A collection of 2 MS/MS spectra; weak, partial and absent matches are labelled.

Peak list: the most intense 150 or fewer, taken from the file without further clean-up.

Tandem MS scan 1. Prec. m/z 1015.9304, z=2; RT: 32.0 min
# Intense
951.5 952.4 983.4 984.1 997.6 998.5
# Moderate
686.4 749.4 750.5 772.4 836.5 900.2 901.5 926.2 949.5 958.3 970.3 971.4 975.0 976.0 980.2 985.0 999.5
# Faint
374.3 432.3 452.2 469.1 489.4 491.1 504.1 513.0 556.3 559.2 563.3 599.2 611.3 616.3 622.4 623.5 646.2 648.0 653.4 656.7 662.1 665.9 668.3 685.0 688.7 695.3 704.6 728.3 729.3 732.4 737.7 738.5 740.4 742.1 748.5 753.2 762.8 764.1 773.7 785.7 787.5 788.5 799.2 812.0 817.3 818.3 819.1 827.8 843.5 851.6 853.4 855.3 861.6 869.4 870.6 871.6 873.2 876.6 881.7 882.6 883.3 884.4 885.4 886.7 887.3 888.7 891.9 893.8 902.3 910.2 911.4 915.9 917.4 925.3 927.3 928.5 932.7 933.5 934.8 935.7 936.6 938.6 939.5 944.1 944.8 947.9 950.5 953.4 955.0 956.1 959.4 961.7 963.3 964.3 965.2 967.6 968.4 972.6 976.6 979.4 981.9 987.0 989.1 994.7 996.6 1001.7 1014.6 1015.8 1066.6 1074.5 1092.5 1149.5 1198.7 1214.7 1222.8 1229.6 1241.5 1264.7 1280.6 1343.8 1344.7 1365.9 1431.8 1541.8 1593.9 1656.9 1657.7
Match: DENQSINHQM[+15.9949]AQEDAQR isolated at M+1
Match probability: 0.60
Other possibilities: DEN[+0.9840]QSINHQM[+15.9949]AQEDAQR - 0.15; DENQSIN[+0.9840]HQM[+15.9949]AQEDAQR - 0.10
Annotation (first sequence): 374.3 (y3), 489.4 (y4), 817.3 (y7), 1092.5 (y9), 1229.6 (y10), 772.4 (y13(2+)), 836.5 (y14(2+)), 958.3 (y16(2+)), 1066.6 (b9), 1074.5 (y9-H2O), 469.1 (b4-H2O), 818.3 (y7 13C)

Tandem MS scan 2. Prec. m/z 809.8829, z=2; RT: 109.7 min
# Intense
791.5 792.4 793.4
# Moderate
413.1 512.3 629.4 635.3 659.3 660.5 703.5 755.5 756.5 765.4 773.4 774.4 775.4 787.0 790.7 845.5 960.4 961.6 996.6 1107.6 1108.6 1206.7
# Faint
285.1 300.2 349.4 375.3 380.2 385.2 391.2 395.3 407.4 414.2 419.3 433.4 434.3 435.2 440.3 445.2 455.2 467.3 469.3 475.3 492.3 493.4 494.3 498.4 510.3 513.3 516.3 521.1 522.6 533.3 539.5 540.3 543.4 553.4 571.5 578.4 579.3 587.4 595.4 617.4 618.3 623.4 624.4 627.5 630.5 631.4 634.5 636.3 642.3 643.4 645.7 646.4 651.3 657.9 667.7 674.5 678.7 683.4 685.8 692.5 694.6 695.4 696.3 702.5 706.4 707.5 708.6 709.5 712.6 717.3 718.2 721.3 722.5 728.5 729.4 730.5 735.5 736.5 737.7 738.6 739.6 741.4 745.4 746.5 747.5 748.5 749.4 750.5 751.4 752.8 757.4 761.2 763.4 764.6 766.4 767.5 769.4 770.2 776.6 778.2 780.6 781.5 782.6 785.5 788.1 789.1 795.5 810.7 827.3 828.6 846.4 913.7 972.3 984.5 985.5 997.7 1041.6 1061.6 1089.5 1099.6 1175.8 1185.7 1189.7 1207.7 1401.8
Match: [+27.9949]-GVDIVM[+15.9949]DPLGGSDTAK
Match probability: 0.85
Modifications: formylation on the N-terminus and oxidation on M6
Theoretical neutral mass: 1617.7556 Da
Precursor error: -2.7 ppm
Annotation: 434.3 (y4), 578.4 (y6), 635.3 (y7), 748.5 (y8), 845.5 (y9), 960.4 (y10), 1107.6 (y11), 1206.7 (y12), 300.2 (b3), 413.1 (b4), 512.3 (b5), 659.3 (b6), 774.4 (b7), 984.5 (b9), 1041.6 (b10), 395.3 (b4-H2O), 385.2 (a4), 414.2 (b4 13C), 636.3 (y7 13C), 775.4 (b7 13C), 846.4 (y9 13C), 985.5 (b9 13C), 1108.6 (y11 13C), 1207.7 (y12 13C)

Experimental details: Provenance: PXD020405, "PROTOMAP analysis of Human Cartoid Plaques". Organism(s): Homo sapiens. Sample details: material: carotid atherosclerotic plaque tissue; clinical group: carotid atherosclerosis; method: SDS-PAGE in-gel tryptic digest, label-free LC-MS/MS; fraction: gel band 12. The enzyme used for digestion was trypsin. The method of fragmentation was CID. MS2 resolution: low (0.5 m/z tolerance).